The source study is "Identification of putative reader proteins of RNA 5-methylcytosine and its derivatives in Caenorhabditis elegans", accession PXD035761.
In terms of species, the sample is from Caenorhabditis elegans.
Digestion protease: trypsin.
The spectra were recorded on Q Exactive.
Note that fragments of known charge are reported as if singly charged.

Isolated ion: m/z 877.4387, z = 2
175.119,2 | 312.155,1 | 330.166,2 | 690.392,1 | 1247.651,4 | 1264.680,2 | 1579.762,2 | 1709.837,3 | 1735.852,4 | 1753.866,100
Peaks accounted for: y1+ (175.119); y6+ (690.392); y11+ (1264.680); b3+ (330.166); b14+ (1579.762); y11-NH3+ (1247.651); b3-H2O+ (312.155); precursor+ (1753.866)
Matches:
* (+42.01)-SSLC(+57.02)PYTGRPTGLFR (90%)
Mods: acetylation on the N-terminus and carbamidomethylation on C4
Cleavages seen: 4 of 14
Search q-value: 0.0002
Source protein: Stress-induced protein 1 (sip-1, Q20363)